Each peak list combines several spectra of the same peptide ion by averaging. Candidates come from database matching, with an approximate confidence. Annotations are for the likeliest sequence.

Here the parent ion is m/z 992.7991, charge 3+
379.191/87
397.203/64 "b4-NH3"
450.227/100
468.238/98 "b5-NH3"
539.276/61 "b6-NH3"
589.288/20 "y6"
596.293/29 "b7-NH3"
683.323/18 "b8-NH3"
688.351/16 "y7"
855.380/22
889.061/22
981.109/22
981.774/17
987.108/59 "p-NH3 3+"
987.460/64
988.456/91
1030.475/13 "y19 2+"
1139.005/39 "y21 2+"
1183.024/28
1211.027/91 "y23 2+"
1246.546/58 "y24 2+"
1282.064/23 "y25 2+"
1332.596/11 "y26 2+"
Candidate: QAITAAGSGC[Carbamidomethyl]MAALDAEHYLQEVGAQEGK [0.90]
Elemental formula: C124H198N36O45S2
Theoretical neutral mass: 2975.3753 Da
Share of listed intensity explained: 57%
Backbone bonds with an ion: 8 of 28
Residues the ladder does not order: Q1-I3, G7-S8, G9-C10, M11-E22, G24-K29

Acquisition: organism=Zea mays. Fragment ions were generated by CID.